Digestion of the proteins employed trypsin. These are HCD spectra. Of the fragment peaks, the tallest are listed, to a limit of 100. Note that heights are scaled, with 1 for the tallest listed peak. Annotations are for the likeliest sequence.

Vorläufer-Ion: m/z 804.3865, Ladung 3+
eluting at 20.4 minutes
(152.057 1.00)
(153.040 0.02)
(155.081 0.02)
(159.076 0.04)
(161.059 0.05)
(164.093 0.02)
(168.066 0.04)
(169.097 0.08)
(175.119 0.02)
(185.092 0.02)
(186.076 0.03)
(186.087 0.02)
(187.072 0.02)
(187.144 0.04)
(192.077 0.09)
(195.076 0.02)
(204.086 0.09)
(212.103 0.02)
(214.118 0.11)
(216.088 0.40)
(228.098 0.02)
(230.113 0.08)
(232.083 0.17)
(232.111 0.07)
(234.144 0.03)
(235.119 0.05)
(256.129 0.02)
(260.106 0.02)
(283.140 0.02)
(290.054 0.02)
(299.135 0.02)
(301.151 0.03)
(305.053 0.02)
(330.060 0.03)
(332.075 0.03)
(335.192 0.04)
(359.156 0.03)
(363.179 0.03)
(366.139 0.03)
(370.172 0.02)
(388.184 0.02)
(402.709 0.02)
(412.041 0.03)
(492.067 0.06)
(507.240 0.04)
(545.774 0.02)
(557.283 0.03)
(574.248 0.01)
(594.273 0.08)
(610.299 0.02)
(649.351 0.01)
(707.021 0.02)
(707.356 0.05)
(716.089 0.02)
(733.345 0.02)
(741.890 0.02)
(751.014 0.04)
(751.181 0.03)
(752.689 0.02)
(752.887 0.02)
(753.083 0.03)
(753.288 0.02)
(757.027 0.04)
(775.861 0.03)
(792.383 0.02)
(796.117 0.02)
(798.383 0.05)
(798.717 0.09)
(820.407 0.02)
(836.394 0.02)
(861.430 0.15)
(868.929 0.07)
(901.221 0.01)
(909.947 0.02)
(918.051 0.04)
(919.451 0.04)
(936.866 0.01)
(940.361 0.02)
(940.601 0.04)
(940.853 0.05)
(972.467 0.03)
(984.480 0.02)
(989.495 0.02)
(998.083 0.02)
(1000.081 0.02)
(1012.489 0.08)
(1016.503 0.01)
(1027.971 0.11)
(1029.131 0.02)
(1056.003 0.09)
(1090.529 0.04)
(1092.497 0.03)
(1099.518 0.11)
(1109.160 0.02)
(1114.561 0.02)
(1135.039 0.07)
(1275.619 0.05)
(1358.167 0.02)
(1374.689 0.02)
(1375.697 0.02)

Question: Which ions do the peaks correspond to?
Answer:
y2 +SK: 234.14
y3 +T: 335.19
y5 +GD: 507.24
y6 +S: 594.27
y7 +I: 707.36
y8²⁺ +P: 402.71
y9 +G: 861.43
y10 +Q: 989.50
y11 +T: 1090.53
y11²⁺: 545.77
y13 +GQ: 1275.62
y14 +V: 1374.69
y16²⁺ +HQ: 820.41
y17²⁺ +P: 868.93
y18²⁺ +T: 919.45
y20²⁺ +GE: 1012.49
y21²⁺ +S: 1056.00
y22²⁺ +S: 1099.52
y22³⁺: 733.35
y23²⁺ +A: 1135.04
y23³⁺: 757.03
b3 +AAA: 214.12
b4 +S: 301.15
b5 +S: 388.18
b7 +GE: 574.25
b16²⁺: 775.86
y10-NH3: 972.47
b4-H2O: 283.14
b5-H2O: 370.17
precursor-H2O³⁺: 798.38
precursor-NH3³⁺: 798.72
int. AAS-H2O: 212.10
int. AAS: 230.11
int. PHQ: 363.18
y14 M+1: 1375.70

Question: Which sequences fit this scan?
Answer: AAASSGETPHQVGQTQGPISGDTSK
How sure: firm, 99%